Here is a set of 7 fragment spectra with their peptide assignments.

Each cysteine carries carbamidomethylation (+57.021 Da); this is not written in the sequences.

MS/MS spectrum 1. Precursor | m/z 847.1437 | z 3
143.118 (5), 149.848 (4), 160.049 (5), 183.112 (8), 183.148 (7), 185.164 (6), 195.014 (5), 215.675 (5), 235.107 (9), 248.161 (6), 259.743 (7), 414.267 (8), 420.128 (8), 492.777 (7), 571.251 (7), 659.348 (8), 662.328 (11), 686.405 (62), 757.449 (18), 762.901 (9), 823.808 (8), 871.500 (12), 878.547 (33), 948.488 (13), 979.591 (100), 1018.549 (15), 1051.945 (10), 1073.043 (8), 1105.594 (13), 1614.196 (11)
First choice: VPLREVLATPSLSASFNAPLLDTK, probability 90%
Intensity explained: 63% | Cleavages seen: 8 of 23 | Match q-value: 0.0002 | From protein: Dysferlin (DYSF, O75923) | Position in protein: 86-109
Peak assignments: 235.107 = int(SF), 248.161 = y2, 686.405 = y6, 757.449 = y7, 871.500 = y8, 878.547 = b8, 979.591 = b9, 1018.549 = y9, 1105.594 = y10

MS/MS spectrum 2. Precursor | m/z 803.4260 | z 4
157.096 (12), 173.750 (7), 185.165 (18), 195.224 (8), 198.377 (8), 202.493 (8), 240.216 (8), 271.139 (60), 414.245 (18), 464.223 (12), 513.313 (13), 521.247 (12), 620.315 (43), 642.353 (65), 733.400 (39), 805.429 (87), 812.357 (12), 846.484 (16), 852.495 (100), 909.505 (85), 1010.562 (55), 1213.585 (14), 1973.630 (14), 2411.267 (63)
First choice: GVNIGGAGSYIYEKPLAEGPQVTGPIEVPAAR, probability 90%
Intensity explained: 53% | Cleavages seen: 8 of 31 | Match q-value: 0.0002 | From protein: Cysteine-rich protein 2 (CRIP2, P52943) | Position in protein: 66-97
Peak assignments: 157.096 = b2, 271.139 = b3, 414.245 = y4, 513.313 = y5, 642.353 = y6, 852.495 = y8, 909.505 = y9, 1010.562 = y10

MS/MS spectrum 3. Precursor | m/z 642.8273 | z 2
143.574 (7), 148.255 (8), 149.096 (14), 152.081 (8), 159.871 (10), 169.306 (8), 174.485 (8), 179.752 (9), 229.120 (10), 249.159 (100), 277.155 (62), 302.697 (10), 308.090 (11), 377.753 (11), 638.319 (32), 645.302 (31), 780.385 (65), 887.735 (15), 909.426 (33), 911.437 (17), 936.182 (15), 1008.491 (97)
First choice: LYVEAAFAGESK, probability 90%
Intensity explained: 67% | Cleavages seen: 4 of 11 | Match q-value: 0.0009 | From protein: Neprilysin (MME, P08473) | Position in protein: 426-437
Peak assignments: 249.159 = a2, 277.155 = b2, 638.319 = y6, 780.385 = y8, 909.426 = y9, 1008.491 = y10

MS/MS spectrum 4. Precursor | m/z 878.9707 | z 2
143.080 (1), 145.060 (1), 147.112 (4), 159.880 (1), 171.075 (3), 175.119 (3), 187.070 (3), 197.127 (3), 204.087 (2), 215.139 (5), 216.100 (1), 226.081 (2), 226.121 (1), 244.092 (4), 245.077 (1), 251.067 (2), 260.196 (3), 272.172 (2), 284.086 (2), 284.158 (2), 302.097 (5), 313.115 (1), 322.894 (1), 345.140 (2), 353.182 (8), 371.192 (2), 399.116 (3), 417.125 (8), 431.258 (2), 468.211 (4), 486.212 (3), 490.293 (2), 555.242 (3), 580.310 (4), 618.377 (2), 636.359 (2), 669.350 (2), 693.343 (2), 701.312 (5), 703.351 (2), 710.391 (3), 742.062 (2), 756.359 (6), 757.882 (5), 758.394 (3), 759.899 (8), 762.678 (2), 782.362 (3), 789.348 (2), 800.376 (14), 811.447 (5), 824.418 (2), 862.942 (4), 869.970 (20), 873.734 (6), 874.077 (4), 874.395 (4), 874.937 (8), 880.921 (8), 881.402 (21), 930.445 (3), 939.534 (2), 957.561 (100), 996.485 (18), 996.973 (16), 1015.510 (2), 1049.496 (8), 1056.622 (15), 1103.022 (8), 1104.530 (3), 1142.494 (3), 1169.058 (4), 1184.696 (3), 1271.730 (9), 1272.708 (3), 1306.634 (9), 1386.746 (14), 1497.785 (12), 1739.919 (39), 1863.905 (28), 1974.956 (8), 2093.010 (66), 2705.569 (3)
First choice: EIQDSQVPLEKETLK, probability 99%
Intensity explained: 38% | Cleavages seen: 9 of 14 | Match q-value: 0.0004 | From protein: Nestin (NES, P48681) | Position in protein: 533-547
Peak assignments: 147.112 = y1, 215.139 = a2, 260.196 = y2, 353.182 = b3-H2O, 371.192 = b3, 468.211 = b4-H2O, 486.212 = b4, 490.293 = y4, 555.242 = b5-H2O, 618.377 = y5, 636.359 = y11²⁺, 701.312 = b6, 782.362 = b7-H2O, 800.376 = b7, 869.970 = p-H2O²⁺, 939.534 = y8-H2O, 957.561 = y8, 1056.622 = y9, 1184.696 = y10, 1271.730 = y11, 1386.746 = y12, 1497.785 = y13-NH3

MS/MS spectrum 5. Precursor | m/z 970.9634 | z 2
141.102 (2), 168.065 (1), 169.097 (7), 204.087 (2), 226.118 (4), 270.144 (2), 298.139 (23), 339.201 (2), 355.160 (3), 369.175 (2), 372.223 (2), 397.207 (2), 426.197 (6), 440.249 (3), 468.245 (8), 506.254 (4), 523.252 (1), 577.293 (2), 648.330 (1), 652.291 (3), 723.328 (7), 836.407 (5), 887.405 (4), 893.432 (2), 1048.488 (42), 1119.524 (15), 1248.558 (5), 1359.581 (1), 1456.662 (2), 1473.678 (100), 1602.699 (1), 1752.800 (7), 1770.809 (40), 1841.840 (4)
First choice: VAPAEPQEAPDSTAAGGSASK, probability 99%
Intensity explained: 93% | Cleavages seen: 11 of 20 | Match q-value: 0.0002 | From protein: Triokinase/FMN cyclase (TKFC, Q3LXA3) | Position in protein: 352-372
Peak assignments: 141.102 = int(AP-CO), 169.097 = int(AP), 226.118 = int(PQ), 298.139 = int(PAE), 339.201 = b4, 355.160 = int(EPQ), 369.175 = int(APAE), 426.197 = int(AEPQ), 440.249 = a5, 468.245 = b5, 506.254 = y6, 523.252 = int(PAEPQ), 577.293 = y7, 648.330 = y8, 652.291 = int(PAEPQE), 836.407 = y10, 893.432 = b9, 1048.488 = y12, 1119.524 = y13, 1248.558 = y14, 1456.662 = y16-NH3, 1473.678 = y16, 1752.800 = y19-H2O, 1770.809 = y19, 1841.840 = y20

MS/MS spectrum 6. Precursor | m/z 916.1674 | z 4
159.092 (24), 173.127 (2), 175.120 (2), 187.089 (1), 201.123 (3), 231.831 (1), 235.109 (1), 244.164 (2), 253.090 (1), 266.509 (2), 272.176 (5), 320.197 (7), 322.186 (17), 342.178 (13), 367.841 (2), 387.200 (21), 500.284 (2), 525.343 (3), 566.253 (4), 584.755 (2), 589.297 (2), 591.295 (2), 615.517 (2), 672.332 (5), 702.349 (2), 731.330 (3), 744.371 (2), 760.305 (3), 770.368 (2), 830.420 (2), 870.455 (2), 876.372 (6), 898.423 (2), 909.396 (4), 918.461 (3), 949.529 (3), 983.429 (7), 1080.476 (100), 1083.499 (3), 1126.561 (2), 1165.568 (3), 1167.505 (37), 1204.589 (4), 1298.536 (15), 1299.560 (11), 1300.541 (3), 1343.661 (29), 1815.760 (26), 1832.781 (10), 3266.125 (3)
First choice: SLWIGYSFLM(+15.99)HTGAGDQGGGQALMSPGSCLEDFR, probability 85%
Intensity explained: 57% | Cleavages seen: 10 of 33 | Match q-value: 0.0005 | From protein: Collagen alpha-4(IV) chain (COL4A4, P53420) | Position in protein: 1594-1627
Peak assignments: 159.092 = immonium W, 173.127 = a2, 175.120 = y1, 201.123 = b2, 235.109 = int(SF), 322.186 = y2, 387.200 = b3, 500.284 = b4, 566.253 = y4, 702.349 = b6-H2O, 983.429 = y8, 1080.476 = y9, 1167.505 = y10, 1298.536 = y11

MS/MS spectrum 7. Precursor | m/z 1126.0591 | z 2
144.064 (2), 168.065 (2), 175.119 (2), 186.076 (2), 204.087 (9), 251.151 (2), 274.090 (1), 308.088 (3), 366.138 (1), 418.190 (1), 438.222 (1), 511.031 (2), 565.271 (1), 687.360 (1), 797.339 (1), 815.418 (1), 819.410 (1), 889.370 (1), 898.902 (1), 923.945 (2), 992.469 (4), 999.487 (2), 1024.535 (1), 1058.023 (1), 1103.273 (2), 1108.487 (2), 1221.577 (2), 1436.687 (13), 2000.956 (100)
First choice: HLPGPGQQPGPWGPEQASSPAR, probability 90%
Intensity explained: 77% | Cleavages seen: 6 of 21 | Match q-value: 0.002 | From protein: Tensin-2 (TNS2, Q63HR2) | Position in protein: 1078-1099
Peak assignments: 175.119 = y1, 251.151 = b2, 565.271 = int(PGPGQQ), 687.360 = b7, 815.418 = b8, 923.945 = y18²⁺, 992.469 = y20-NH3²⁺, 999.487 = y10, 1436.687 = y14, 2000.956 = y20

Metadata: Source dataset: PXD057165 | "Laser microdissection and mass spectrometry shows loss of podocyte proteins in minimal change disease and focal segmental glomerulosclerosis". The sample derives from Homo sapiens. FFPE kidney sections on PEN slides, deparaffinized; glomeruli laser-microdissected; proteins extracted by heating at 98°C in Tris/zwittergent, reduced with TCEP, alkylated with iodoacetamide, digested with trypsin/LysC; label-free LC-MS/MS on Q Exactive. Enzyme: trypsin. Spectra from Q Exactive.